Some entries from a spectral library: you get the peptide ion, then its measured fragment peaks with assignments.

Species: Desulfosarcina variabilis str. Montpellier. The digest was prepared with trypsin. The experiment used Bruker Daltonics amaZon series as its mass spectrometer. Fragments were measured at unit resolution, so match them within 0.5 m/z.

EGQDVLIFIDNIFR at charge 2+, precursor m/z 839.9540
322.15 11 y2
435.30 2 y3
475.63 4
511.27 6 b5-H2O
549.39 13 y4
602.18 2
624.26 14 b6-H2O
643.29 2
664.38 21 y5
737.45 14 b7-H2O
748.81 2
755.46 18 b7
773.21 2
774.60 2
775.44 2
777.49 15 y6
803.01 9
828.07 2
828.84 6
830.97 12 prec-H2O++
831.46 8
832.96 6
852.64 6
870.89 2
871.41 3
884.52 7 b8-H2O
894.59 5
902.54 22 b8
905.41 2
924.59 100 y7
958.56 3
997.51 2 b9-H2O
1015.67 5 b9
1016.63 3 b9 isotope
1037.75 15 y8
1129.21 2
1130.74 5 b10
1150.80 9 y9
1339.79 5 b12-H2O
1357.78 9 b12
Probability: 0.99